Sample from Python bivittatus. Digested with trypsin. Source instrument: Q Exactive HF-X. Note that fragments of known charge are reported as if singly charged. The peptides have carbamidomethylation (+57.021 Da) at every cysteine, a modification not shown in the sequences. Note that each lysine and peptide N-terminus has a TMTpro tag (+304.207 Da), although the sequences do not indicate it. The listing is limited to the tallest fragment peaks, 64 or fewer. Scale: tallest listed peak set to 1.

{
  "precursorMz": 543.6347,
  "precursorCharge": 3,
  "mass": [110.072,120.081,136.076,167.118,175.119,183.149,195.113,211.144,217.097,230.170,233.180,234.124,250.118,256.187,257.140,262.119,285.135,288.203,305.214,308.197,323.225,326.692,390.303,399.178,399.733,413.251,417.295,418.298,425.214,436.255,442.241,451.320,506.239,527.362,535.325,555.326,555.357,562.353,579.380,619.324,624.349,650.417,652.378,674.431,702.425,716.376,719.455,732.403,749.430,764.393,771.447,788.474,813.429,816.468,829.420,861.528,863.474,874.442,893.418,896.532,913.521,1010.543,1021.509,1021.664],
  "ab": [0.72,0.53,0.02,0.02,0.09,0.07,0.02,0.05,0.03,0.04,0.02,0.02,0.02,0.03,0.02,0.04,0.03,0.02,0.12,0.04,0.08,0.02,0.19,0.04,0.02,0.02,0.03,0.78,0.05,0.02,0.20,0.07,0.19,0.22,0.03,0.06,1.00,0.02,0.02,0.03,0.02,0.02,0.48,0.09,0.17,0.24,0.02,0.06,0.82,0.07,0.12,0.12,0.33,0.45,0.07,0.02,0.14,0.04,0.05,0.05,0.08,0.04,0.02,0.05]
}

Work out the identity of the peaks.
imm. H at 110.072, imm. F at 120.081, internal PP-CO at 167.118, y1 at 175.119, internal PL-CO at 183.149, internal PP at 195.113, internal PL at 211.144, internal FN-CO at 234.124, internal HF-CO at 257.140, internal FN at 262.119, internal HF at 285.135, whole tag at 305.214, internal PPL at 308.197, a1 at 390.303, internal HFN at 399.178, b4-H2O^2 at 399.733, b1 at 418.298, y4-CH4SO at 442.241, y4 at 506.239, a2 at 527.362, y5-CH4SO at 555.326, b2 at 555.357, y5 at 619.324, y6-CH4SO at 652.378, a3 at 674.431, b3 at 702.425, y6 at 716.376, y7-CH4SO at 749.430, a4 at 788.474, y7 at 813.429, b4 at 816.468, y8-CH4SO at 863.474, b5 at 913.521, y9-CH4SO at 1010.543

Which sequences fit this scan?
  IHFNPPLPSM[+15.9949]R | 99%

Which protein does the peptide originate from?
Amine oxidase (LOC103061946, A0A9F2WLM8), residues 167 to 177.

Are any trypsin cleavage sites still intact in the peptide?
None were missed.

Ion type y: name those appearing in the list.
y1, y4, y5, y6 and y7.